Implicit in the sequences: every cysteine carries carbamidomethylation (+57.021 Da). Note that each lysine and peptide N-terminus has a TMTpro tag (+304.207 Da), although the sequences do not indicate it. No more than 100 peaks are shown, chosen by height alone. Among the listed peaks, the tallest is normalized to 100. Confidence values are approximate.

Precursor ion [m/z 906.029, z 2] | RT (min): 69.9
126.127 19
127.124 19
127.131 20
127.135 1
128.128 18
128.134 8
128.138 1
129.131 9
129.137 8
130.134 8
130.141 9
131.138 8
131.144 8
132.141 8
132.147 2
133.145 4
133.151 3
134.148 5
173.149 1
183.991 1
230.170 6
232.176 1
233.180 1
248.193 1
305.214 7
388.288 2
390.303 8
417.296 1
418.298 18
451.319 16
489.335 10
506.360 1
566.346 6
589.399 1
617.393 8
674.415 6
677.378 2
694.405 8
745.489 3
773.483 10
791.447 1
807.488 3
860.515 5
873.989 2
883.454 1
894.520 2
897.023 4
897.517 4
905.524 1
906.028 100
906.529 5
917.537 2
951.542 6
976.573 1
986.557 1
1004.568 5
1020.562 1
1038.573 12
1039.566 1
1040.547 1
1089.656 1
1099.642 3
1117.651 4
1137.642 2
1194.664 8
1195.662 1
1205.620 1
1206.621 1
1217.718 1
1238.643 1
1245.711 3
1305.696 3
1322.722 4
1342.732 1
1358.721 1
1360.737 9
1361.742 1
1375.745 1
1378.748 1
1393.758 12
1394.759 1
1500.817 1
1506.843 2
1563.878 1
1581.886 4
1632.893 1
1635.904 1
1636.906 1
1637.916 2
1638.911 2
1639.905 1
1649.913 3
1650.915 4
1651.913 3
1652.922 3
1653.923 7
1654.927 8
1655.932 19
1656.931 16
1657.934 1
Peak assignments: 451.319 y1 +K, 566.346 y2 +D, 694.405 y3 +Q, 807.488 y4 +I, 894.520 y5 +S, 951.542 y6 +G, 1038.573 y7 +S, 1137.642 y8 +V, 1194.664 y9 +G, 1322.722 y10 +Q, 1393.758 y11 +A, 418.298 b1 +I, 489.335 b2 +A, 617.393 b3 +Q, 674.415 b4 +G, 773.483 b5 +V, 860.515 b6 +S, 917.537 b7 +G, 1004.568 b8 +S, 1117.651 b9 +I, 1245.711 b10 +Q, 1360.737 b11 +D, 677.378 y3-NH3, 1020.562 y7-H2O, 1305.696 y10-NH3, 1375.745 y11-H2O, 986.557 b8-H2O, 1099.642 b9-H2O, 1342.732 b11-H2O, 390.303 a1, 589.399 a3, 745.489 a5, 976.573 a8, 1089.656 a9, 1217.718 a10, 897.023 prec-H2O^2, 906.028 prec^2, 305.214 tag ion, 126.127 tag reporter, 127.124 tag reporter, 127.131 tag reporter, 127.135 tag reporter, 128.128 tag reporter, 128.134 tag reporter, 128.138 tag reporter, 129.131 tag reporter, 129.137 tag reporter, 130.134 tag reporter, 130.141 tag reporter, 131.138 tag reporter, 131.144 tag reporter, 132.141 tag reporter, 132.147 tag reporter, 133.145 tag reporter, 133.151 tag reporter, 134.148 tag reporter, 897.517 prec-H2O^2+i, 906.529 prec^2+i, 1195.662 y9+i, 1361.742 b11+i, 1394.759 y11+i
Top hit: IAQGVSGSIQDK - almost certain, 99%
Modifications: only the fixed ones
Intensity explained: 82%
Bonds covered: 11 of 11
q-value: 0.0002
Taxon: Homo sapiens
Neutral mass: 1810.043 Da

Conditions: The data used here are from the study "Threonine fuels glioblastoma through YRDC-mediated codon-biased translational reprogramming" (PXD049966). Derived from Homo sapiens. Cell pellets lysed in NP-40 buffer with protease and phosphatase inhibitors; 50 µg protein trypsin-digested, TMTpro labelled, fractionated, and analysed on an Orbitrap Fusion Lumos with MS2 acquisition. Experimental condition: strain: GSC456; material: glioblastoma stem cells; health: glioblastoma; fraction: 04. Protease for the digest: trypsin. Measured on Orbitrap Fusion Lumos (HCD).